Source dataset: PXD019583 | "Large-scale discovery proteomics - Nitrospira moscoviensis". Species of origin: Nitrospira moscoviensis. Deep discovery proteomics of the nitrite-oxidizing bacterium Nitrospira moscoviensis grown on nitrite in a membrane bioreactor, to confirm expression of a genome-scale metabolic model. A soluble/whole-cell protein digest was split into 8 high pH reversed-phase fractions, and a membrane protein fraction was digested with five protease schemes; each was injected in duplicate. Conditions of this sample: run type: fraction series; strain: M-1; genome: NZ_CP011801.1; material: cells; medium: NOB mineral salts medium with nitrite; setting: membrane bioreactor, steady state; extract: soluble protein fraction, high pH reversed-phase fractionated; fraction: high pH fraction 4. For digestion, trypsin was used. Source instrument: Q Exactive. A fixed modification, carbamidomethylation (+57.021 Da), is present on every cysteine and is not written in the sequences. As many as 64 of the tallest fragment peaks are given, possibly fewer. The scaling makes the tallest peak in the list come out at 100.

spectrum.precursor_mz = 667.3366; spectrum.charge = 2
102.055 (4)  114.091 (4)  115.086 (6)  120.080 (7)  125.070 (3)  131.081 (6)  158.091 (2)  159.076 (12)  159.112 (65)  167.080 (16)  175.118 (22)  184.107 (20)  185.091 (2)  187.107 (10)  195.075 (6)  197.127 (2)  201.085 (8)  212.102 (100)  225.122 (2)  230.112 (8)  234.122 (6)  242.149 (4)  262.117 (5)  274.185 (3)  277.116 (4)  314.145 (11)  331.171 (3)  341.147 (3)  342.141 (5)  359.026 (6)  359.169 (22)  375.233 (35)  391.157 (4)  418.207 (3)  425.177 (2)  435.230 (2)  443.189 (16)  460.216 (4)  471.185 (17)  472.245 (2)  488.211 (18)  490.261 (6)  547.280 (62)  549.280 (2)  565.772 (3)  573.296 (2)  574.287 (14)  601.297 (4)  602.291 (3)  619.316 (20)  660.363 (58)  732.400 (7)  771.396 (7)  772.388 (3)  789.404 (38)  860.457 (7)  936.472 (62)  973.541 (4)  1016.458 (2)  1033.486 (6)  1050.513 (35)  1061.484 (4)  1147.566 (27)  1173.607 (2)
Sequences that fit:
1. SVPNFEIGDTVR	0.99
Mods: none
Chemical formula: C58H92N16O20
Theoretical neutral mass: 1332.6674 Da
Backbone bonds with an ion: 10 of 11
Protein's organism: Nitrospira moscoviensis
Precursor neutral mass: 1332.659 Da
Order not fixed by the main ion series: S1-V2
Ion assignments: immonium E (102.055), immonium F (120.080), y1-NH3 (158.091), a2 (159.112), y1 (175.118), internal PN-CO (184.107), b2 (187.107), internal VP (197.127), internal PN (212.102), internal NF-CO (234.122), internal NF (262.117), y2 (274.185), internal FE (277.116), internal PNF (359.169), y3 (375.233), internal NFE (391.157), y4-H2O (472.245), internal PNFE (488.211), y4 (490.261), y5 (547.280), y10-NH3^2+ (565.772), y10^2+ (574.287), internal PNFEI (601.297), y6 (660.363), y7-H2O (771.396), y7 (789.404), y8 (936.472), y9-NH3 (1033.486), y9 (1050.513), y10 (1147.566)